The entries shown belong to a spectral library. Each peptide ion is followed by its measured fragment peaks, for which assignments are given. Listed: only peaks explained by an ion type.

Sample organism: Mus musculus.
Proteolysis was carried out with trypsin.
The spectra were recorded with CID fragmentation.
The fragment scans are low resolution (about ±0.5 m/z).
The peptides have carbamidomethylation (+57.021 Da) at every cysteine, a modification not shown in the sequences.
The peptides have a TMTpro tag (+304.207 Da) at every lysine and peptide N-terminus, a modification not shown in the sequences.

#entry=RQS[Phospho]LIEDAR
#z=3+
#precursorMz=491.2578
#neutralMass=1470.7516
mass	rel_int	annotation
175.1	0.02	y1
246.2	0.53	y2
329.9	0.06	b3-H3PO4++
386.4	0.07	b4-H3PO4++
442.2	0.02	y7++
556.3	0.04	b6++
565.0	1.00	b7-H3PO4++
614.0	0.79	b7++
658.5	0.03	b3-H3PO4
716.3	0.02	y6
717.3	0.01	y6 13C
Confidence: 0.99